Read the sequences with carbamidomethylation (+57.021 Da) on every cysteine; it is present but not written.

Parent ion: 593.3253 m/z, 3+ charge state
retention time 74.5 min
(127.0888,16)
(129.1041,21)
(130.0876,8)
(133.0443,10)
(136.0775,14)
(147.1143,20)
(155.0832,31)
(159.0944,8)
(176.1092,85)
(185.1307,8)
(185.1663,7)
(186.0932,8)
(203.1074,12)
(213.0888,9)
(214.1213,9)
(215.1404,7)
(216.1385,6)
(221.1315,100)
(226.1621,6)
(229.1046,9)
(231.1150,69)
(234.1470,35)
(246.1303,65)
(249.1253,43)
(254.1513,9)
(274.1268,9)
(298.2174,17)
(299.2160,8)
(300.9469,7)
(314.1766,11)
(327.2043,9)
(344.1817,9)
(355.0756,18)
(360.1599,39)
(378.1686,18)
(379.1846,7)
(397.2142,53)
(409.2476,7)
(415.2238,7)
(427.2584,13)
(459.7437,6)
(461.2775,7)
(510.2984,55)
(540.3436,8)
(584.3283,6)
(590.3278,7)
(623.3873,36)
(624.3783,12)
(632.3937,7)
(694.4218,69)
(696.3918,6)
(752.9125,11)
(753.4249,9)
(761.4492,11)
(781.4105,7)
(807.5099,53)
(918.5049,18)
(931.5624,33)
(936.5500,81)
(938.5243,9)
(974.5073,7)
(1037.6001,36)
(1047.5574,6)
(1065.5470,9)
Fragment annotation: 147.1143 (y1 +K) | 781.4105 (y6) | 459.7437 (y7++ +H) | 1065.5470 (y8 +F) | 752.9125 (y13++) | 274.1268 (b2 +CI) | 129.1041 (y1-H2O) | 130.0876 (y1-NH3) | 1047.5574 (y8-H2O) | 133.0443 (a1) | 246.1303 (a2) | 136.0775 (imm(Y))
Call: CIGGVILFHETLYQK
ID confidence: possible, 45%
Measured neutral mass: 1776.954 Da

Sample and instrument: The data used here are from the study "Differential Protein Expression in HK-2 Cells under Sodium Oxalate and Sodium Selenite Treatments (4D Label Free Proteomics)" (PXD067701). In terms of species, the sample is from Homo sapiens. Experimental condition: strain: HK-2; material: cells; treatment: sodium oxalate. Digest: trypsin. The instrument was Q Exactive, and the fragmentation method was HCD.